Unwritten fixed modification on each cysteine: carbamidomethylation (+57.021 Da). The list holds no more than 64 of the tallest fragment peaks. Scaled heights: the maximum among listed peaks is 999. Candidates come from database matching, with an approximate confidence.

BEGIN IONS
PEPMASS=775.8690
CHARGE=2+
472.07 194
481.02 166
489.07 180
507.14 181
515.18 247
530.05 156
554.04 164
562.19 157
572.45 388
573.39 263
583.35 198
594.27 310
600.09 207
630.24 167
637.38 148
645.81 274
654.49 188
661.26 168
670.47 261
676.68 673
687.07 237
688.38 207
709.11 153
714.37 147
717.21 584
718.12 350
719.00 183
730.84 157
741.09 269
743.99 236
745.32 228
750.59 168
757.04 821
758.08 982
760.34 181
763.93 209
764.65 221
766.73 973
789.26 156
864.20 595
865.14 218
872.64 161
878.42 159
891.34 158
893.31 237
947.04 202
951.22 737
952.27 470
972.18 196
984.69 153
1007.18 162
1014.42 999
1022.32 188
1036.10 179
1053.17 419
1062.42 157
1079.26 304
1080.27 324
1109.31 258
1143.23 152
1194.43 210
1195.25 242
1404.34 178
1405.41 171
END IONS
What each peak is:
- y5, 515.18
- y6 +D, 630.24
- y7 +S, 717.21
- y8 +F, 864.20
- y9 +S, 951.22
- y10 +A, 1022.32
- y11 +G, 1079.26
- y12 +D, 1194.43
- b5, 472.07
- b7 +GA, 600.09
- b8 +S, 687.07
- b11 +FSD, 1036.10
- b15, 1404.34
- p-H2O 2+, 766.73
- y7 13C, 718.12
- y8 13C, 865.14
- y9 13C, 952.27
- b15 13C, 1405.41
Peptide: GGELDGASFSDPATVK (confident, 99%)
Modified residues: none
Formula: C66H103N17O26
Calculated mass: 1549.7260 Da
Cleavages seen: 9 of 15
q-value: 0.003
Peptide ends: one end was not made by the enzyme
Order not fixed by the main ion series: G1-L4, P12-V15

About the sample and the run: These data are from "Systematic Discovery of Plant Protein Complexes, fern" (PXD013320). Taxonomy: Ceratopteris richardii. The digesting enzyme was trypsin. Spectra from Orbitrap Fusion. Fragment m/z values are accurate only to about 0.5.